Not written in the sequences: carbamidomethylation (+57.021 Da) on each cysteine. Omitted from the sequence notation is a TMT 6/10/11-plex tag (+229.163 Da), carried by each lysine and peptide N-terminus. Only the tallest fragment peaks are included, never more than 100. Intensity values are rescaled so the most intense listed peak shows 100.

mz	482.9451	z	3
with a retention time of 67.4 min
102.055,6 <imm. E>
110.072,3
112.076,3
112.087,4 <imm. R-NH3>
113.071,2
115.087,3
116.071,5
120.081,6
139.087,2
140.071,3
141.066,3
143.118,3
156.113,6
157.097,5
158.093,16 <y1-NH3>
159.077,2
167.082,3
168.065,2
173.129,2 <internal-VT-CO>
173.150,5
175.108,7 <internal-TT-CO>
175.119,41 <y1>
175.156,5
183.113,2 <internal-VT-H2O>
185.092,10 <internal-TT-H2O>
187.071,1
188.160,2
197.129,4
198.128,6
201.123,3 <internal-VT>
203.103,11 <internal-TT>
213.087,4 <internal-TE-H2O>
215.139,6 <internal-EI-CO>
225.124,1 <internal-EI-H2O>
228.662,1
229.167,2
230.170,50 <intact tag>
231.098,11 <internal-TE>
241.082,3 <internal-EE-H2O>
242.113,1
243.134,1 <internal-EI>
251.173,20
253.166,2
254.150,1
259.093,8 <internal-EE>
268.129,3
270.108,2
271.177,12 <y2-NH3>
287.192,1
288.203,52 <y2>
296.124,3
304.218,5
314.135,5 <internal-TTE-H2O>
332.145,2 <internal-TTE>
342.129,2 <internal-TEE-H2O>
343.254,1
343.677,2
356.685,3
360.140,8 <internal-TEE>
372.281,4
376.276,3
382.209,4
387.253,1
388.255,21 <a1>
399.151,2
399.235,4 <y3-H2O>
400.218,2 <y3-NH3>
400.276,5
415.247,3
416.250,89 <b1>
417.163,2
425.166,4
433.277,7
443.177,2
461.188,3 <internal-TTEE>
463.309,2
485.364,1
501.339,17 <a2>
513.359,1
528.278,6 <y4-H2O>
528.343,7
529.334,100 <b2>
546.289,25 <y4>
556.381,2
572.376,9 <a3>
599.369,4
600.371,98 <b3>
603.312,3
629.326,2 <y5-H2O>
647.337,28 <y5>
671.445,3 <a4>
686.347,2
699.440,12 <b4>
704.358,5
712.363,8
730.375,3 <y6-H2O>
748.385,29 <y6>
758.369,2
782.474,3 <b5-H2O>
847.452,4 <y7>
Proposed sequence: WIAVTTEEIR, secure
Calculated monoisotopic mass: 1445.8081 Da | Precursor error: +3.7 ppm | Explained intensity: 79% | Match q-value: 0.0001 | Protein's organism: Mus musculus | Neutral mass: 1445.813 Da

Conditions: The analysed material came from Mus musculus. Sample details: material: skeletal muscle. Protease for the digest: trypsin. The measurements were made on Q Exactive HF.